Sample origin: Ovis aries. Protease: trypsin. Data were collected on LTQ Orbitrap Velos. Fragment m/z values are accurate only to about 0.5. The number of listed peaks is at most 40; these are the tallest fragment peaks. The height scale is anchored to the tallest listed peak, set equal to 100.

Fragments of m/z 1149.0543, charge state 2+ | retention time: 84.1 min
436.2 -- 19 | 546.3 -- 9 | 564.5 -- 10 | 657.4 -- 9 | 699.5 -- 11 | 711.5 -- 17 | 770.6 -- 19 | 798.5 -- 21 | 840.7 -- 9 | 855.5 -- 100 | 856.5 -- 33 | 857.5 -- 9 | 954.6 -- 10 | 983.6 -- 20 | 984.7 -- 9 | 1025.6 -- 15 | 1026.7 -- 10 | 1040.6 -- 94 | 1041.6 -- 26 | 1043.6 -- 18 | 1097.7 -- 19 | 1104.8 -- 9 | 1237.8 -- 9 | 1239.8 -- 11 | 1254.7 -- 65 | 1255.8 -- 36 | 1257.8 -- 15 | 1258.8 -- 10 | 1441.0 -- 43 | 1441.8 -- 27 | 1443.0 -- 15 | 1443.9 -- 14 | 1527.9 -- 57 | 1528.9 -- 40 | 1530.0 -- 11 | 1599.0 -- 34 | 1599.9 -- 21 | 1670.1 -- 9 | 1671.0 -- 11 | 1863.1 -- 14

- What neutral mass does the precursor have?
  Computed: 2296.094 Da. Method: (m/z − 1.00728) × 2.

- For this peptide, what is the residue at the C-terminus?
  Arginine (R).

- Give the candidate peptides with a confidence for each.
  1. AELADQAASWLTGQGSFQGGFR | 0.99

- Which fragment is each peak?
  y4: 436.2
y5: 564.5
y6: 711.5
y7: 798.5
y8: 855.5
y9: 983.6
y10: 1040.6
y12: 1254.7
y13: 1441.0
y14: 1527.9
y15: 1599.0
y16: 1670.1
b7: 699.5
b8: 770.6
b10: 1043.6
b12: 1257.8
y12-NH3: 1237.8
y21-H2O++: 1104.8
b9-NH3: 840.7
b10-H2O: 1025.6
b12-H2O: 1239.8
y8 M+1: 856.5
y9 M+1: 984.7
b10-H2O M+1: 1026.7
y10 M+1: 1041.6
y12 M+1: 1255.8
b12 M+1: 1258.8
y13 M+1: 1441.8
y14 M+1: 1528.9
y15 M+1: 1599.9

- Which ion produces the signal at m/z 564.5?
  Identity of m/z 564.5: y5 - the last 5 residues (QGGFR), charge 1+.

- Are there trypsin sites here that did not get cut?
  None.

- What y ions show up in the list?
  y4, y5, y6, y7, y8, y9, y10, y12, y13, y14, y15 and y16.

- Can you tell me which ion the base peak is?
  You are looking at y8 at m/z 855.5, which corresponds to the last 8 residues (GSFQGGFR), charge 1+.